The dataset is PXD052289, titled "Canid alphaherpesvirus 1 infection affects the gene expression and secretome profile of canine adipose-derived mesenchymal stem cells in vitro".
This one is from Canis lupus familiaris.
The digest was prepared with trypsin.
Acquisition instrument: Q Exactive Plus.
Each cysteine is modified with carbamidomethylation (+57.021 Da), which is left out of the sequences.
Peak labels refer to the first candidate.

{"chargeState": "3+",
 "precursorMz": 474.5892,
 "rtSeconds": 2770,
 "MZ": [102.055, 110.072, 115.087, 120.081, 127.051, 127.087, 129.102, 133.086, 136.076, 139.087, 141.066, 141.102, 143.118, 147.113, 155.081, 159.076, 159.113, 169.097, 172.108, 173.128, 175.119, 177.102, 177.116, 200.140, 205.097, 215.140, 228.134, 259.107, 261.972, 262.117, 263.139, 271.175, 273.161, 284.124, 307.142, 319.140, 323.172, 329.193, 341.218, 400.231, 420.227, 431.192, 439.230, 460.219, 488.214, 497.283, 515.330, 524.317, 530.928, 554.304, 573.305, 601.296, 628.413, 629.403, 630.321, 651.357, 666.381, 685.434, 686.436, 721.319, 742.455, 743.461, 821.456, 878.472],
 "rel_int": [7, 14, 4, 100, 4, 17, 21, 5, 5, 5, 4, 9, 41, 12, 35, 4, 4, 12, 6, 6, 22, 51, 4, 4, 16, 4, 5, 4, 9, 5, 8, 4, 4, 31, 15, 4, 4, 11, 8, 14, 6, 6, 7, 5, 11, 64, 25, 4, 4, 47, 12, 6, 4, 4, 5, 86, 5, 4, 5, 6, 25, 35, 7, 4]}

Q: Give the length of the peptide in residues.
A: It contains 15 residues.

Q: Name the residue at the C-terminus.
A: Arginine [R].

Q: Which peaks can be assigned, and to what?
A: y1 +R at 175.119 | y3 +GP at 329.193 | y4 +A at 400.231 | y5 +P at 497.283 | y6 +G at 554.304 | y7 +P at 651.357 | y9 +GL at 821.456 | b6 at 601.296 | a2 at 143.118 | a6 at 573.305 | int PG-28 at 127.087 | int PA-28 at 141.102 | int PG at 155.081 | int PA at 169.097 | int PGE at 284.124 | int PGPA at 323.172 | int PGEF at 431.192 | int PGEFG at 488.214 | immonium E at 102.055 | immonium F at 120.081

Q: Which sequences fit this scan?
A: GLPGEFGLPGPAGPR (near certain, 98%)
Looks chimeric with: GFGGIGGILR, charge 2, m/z 473.78; its peaks: b2 at 205.097 | b3 at 262.117 | b4 at 319.140 | y5 at 515.330 | y6 at 628.413 | y7 at 685.434 | y8 at 742.455